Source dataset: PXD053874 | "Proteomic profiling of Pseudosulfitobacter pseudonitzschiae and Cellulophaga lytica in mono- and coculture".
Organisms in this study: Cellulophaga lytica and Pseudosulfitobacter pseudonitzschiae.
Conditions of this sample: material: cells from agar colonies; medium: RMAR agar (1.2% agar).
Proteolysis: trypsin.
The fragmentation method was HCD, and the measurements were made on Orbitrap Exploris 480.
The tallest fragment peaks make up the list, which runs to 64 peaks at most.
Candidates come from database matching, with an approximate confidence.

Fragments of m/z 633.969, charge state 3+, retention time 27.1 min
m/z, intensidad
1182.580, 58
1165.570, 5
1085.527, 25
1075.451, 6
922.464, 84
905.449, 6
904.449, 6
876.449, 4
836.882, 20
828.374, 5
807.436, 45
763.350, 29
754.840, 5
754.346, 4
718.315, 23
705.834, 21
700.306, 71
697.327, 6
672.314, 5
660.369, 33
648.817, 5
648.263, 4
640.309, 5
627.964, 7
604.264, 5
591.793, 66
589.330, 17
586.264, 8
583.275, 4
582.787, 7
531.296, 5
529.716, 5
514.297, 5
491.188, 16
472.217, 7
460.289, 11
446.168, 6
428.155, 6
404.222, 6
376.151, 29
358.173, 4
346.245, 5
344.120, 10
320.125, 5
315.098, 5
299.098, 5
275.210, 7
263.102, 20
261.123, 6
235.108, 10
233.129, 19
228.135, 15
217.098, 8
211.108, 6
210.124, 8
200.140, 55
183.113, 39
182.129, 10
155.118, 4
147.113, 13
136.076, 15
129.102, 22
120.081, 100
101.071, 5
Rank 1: QVFDGGNPYDFAENAKK (99%)
Modifications: none; Share of listed intensity explained: 87%; Bonds covered: 14 of 16; Protein match: Xylose isomerase domain-containing protein TIM barrel (Celly_1666, F0RAT4)
Peak identities: a1 = 101.071, Imm-F = 120.081, y1-H2O = 129.102, Imm-Y = 136.076, y1 = 147.113, a2 = 200.140, b2-H2O = 210.124, b2-NH3 = 211.108, b2 = 228.135, PY-CO internal = 233.129, FD-CO internal = 235.108, PY internal = 261.123, FD internal = 263.102, y2 = 275.210, FDG internal = 320.125, DGGN internal = 344.120, y3 = 346.245, b3-NH3 = 358.173, PYD internal = 376.151, y7++ = 404.222, y4 = 460.289, b4-H2O = 472.217, y10-H2O++ = 582.787, y10-NH3++ = 583.275, b6-H2O = 586.264, y5 = 589.330, y10++ = 591.793, parent-H2O+++ = 627.964, y11++ = 648.817, y6 = 660.369, y13-NH3++ = 697.327, b7-H2O = 700.306, y13++ = 705.834, b7 = 718.315, y14-H2O++ = 754.346, y14-NH3++ = 754.840, y14++ = 763.350, y7 = 807.436, y15-NH3++ = 828.374, y15++ = 836.882, y8-H2O = 904.449, y8-H2O iso1 = 905.449, y8 = 922.464, b10-H2O = 1075.451, y9 = 1085.527, y10 = 1182.580